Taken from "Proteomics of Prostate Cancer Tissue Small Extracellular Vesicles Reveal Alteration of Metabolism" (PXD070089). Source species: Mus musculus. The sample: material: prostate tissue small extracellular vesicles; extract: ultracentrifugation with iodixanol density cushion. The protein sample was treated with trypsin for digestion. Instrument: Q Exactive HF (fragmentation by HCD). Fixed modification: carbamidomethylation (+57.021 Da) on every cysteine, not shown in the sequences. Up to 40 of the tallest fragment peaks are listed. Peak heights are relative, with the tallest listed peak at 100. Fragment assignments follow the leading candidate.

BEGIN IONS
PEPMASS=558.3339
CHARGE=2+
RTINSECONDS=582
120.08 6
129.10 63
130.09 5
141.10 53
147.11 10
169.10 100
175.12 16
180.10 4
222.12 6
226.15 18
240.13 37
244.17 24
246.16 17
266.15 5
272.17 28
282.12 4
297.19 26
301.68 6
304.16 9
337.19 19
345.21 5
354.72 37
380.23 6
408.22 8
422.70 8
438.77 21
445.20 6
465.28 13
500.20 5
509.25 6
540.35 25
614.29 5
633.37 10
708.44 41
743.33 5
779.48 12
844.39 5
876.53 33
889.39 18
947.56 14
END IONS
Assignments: 147.11 [y1+ +K]; 244.17 [y2+ +P]; 540.35 [y5+ +PAK]; 708.44 [y7+ +PA]; 354.72 [y7++]; 779.48 [y8+ +A]; 876.53 [y9+ +P]; 438.77 [y9++]; 947.56 [y10+ +A]; 169.10 [b2+ +AP]; 240.13 [b3+ +A]; 337.19 [b4+ +P]; 408.22 [b5+ +A]; 129.10 [y1-H2O+]; 130.09 [y1-NH3+]; 226.15 [y2-H2O+]; 222.12 [b3-H2O+]; 141.10 [a2+]; 380.23 [a5+]; 266.15 [int(PAP)]; 297.19 [int(PAK)]; 465.28 [int(PAPAK)]
Proposed sequence: APAPAPAPAKPK
Match confidence: high, 99%
Mods: none
Matched intensity: 78%
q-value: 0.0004
Taxon: Mus musculus
Cleavage: one end was not made by the enzyme
Residues the ladder does not order: A1-P2, P6-A7, P8-K10